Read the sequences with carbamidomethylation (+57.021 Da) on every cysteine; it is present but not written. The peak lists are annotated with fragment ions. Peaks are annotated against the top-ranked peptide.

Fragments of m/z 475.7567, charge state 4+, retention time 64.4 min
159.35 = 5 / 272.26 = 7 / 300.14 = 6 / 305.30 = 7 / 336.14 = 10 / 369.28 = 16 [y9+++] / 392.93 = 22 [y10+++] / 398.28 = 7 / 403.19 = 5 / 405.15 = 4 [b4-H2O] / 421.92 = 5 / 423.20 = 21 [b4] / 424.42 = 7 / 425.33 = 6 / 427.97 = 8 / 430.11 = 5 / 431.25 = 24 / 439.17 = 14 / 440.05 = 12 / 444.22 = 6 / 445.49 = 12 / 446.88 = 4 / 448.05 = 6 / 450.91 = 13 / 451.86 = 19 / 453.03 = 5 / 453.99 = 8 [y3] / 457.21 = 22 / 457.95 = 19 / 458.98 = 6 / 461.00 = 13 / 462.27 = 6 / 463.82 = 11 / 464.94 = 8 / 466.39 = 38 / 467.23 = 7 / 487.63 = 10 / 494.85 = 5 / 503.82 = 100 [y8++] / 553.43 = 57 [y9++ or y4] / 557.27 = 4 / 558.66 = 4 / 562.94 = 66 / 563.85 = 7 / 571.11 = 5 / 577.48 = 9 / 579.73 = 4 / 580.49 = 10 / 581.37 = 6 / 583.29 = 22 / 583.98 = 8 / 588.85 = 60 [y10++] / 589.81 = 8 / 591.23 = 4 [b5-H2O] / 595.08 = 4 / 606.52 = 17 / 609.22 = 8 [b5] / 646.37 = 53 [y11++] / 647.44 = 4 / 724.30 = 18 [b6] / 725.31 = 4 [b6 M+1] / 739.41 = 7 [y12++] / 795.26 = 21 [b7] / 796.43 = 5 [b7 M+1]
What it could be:
  HATLWDAVGHR[+6.0201]PVWDK[+6.0201], probability 99%
Modifications: a heavy SILAC label on R11 and a heavy SILAC label on K16
Molecular formula: C75[13C]12H126N26O22
Calculated mass: 1898.9943 Da
Bonds covered: 6 of 15
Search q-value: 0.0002
Protein's organism: Mus musculus
Precursor neutral mass: 1898.998 Da

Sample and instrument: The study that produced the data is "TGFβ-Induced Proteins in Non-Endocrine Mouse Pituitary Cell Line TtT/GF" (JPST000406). Organism of origin: Mus musculus. Sample conditions: strain: TtT/GF; material: cultured cells; silac mix: vehicle (light) and SB431542 TGFβ receptor I inhibitor (heavy); fraction: fraction 15. Digestion of the proteins employed trypsin. Source instrument: LTQ Orbitrap. Expect fragment mass errors of up to 0.5 m/z.